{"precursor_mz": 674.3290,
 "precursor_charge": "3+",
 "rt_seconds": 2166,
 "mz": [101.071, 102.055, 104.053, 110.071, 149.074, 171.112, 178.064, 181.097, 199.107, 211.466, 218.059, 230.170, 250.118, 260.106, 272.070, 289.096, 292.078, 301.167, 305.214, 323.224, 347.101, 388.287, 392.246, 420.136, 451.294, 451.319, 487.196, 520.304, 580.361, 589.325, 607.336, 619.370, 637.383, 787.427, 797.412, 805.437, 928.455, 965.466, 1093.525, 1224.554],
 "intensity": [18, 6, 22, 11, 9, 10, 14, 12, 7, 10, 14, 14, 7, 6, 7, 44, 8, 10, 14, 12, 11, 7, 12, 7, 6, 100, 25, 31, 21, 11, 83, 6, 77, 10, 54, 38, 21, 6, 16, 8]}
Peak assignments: 451.319 y1, 580.361 y2, 637.383 y3, 797.412 y4, 928.455 y5, 392.246 b1, 520.304 b2, 607.336 b3, 805.437 b5, 965.466 b6, 1093.525 b7, 1224.554 b8, 619.370 y3-H2O, 589.325 b3-H2O, 787.427 b5-H2O, 171.112 int. PT-CO, 181.097 int. PT-H2O, 199.107 int. PT, 218.059 int. C(+57.02)G, 260.106 int. QM, 289.096 int. C(+57.02)Q, 292.078 int. MC(+57.02), 347.101 int. C(+57.02)GE, 420.136 int. C(+57.02)QM, 487.196 int. PTC(+57.02)Q, 101.071 Q immonium, 102.055 E immonium, 104.053 M immonium, 305.214 cleaved tag
Shortlist: {"(+304.21)-SQSPTC(+57.02)QMC(+57.02)GEK(+304.21)": 0.99}
PTMs: a TMTpro tag on the N-terminus, carbamidomethylation on C6, carbamidomethylation on C9 and a TMTpro tag on K12 | Calculated monoisotopic mass: 2019.9673 Da | Share of listed intensity explained: 87% | Bond coverage: 10 of 11 | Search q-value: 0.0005 | From protein: Tetraspanin-31 (TSPAN31, Q12999) | Species: Homo sapiens | Observed mass: 2019.965 Da

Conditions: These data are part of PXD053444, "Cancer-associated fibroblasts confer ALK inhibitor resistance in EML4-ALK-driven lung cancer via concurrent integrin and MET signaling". Organism of origin: Homo sapiens. The sample: run type: fraction series; extract: whole proteome (no phospho-enrichment); tmt channels: vehicle (DMSO) or ALK inhibitor (AL1), monoculture or coculture with fibroblasts, 4 replicates each; fraction: 11. Cleavage enzyme: trypsin. Instrument: Q Exactive, HCD.